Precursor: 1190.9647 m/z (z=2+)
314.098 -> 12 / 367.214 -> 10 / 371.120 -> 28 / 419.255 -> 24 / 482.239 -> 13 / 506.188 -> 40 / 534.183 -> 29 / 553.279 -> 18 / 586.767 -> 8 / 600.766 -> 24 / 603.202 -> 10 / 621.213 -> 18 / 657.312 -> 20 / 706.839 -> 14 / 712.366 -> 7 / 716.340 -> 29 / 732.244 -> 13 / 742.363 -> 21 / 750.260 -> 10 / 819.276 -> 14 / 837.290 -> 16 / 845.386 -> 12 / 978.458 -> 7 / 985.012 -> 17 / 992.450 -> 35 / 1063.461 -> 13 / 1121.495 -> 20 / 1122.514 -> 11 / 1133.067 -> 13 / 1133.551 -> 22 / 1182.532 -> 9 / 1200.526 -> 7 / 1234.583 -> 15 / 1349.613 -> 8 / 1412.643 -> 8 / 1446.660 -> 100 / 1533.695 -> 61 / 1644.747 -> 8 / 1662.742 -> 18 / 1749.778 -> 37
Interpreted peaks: [(367.214, "y3"), (482.239, "y4"), (553.279, "y5"), (716.340, "y6"), (845.386, "y7"), (992.450, "y8"), (1121.495, "y9"), (1234.583, "y10"), (1349.613, "y11"), (1446.660, "y12"), (1533.695, "y13"), (1662.742, "y14"), (1749.778, "y15"), (1644.747, "y14-H2O"), (314.098, "b3-H3PO4"), (371.120, "b4-H3PO4"), (534.183, "b5-H3PO4"), (621.213, "b6-H3PO4"), (750.260, "b7-H3PO4"), (837.290, "b8-H3PO4")]
Top hit: DS(+79.97)EGYSESPDLEFEYADTDK(+4.03), 0.99
Mods: phosphorylation on S2 and a SILAC label on K20
Molecular formula: C98H134[2H]4N21O46P
Calculated mass: 2379.9094 Da
Bonds covered: 13 of 19
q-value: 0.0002
Source protein: Striatin-interacting protein 1 (STRIP1, Q5VSL9)
Location: 58-77
Taxon: Homo sapiens
Observed mass: 2379.915 Da

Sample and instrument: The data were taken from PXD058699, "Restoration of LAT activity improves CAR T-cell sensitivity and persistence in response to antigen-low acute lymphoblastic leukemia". This sample is of Homo sapiens origin. Conditions of this sample: strain: Jurkat (CD22BBz CAR clone) co-incubated with NALM6; material: cells; time: 15 min co-incubation; extract: phosphopeptides (TiO2 and Fe-NTA enrichment); fraction: high pH fraction 6. Enzyme: trypsin. Mass spectrometer Q Exactive HF-X, fragmentation HCD.